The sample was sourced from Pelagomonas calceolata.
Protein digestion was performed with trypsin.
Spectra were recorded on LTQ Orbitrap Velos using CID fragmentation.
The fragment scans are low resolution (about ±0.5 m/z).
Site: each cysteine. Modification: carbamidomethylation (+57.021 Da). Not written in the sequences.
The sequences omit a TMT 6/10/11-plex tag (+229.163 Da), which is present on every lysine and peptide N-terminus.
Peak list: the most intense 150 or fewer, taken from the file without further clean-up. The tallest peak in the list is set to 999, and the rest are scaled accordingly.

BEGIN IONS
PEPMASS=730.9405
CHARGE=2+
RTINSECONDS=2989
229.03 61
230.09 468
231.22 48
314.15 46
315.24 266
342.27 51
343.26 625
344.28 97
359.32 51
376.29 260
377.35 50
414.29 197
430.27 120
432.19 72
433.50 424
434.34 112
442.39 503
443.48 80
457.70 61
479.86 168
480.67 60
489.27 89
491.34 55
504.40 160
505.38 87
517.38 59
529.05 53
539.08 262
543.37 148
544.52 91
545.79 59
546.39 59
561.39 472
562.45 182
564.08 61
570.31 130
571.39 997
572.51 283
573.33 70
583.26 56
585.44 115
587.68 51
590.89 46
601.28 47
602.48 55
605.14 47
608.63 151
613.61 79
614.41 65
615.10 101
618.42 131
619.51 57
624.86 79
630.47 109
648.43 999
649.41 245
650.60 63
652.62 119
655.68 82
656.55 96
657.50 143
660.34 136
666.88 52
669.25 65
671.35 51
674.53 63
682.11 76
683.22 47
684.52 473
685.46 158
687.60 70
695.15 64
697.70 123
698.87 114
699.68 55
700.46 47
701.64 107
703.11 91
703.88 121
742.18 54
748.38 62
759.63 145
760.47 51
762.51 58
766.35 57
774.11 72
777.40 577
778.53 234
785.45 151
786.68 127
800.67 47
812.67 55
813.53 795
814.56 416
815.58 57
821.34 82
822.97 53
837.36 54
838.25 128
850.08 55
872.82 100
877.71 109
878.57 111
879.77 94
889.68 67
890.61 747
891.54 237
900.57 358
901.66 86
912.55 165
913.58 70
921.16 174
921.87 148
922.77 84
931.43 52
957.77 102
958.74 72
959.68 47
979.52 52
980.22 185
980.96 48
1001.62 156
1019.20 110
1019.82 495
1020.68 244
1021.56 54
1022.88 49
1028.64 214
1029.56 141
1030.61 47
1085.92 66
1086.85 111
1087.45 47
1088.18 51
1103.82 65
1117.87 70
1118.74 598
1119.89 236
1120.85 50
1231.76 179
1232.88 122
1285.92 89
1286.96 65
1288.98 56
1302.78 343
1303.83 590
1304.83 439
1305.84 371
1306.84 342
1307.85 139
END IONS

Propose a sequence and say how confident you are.
LVELESGAGK - 99%

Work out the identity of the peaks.
315.24 → a1
343.26 → b1
359.32 → y1-NH3
376.29 → y1
377.35 → y1 M+1
414.29 → a2
433.50 → y2
434.34 → y2 M+1
442.39 → b2
443.48 → b2 M+1
504.40 → y3
543.37 → a3 or y4-H2O
561.39 → y4
562.45 → y4 M+1
571.39 → b3
572.51 → b3 M+1
630.47 → y5-H2O
648.43 → y5
649.41 → y5 M+1
656.55 → a4
684.52 → b4
685.46 → b4 M+1
777.40 → y6
778.53 → y6 M+1
813.53 → b5
814.56 → b5 M+1
890.61 → y7
891.54 → y7 M+1
900.57 → b6
901.66 → b6 M+1
1001.62 → y8-H2O
1028.64 → b8
1029.56 → b8 M+1
1118.74 → y9
1119.89 → y9 M+1

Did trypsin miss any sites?
Missed cleavages: none.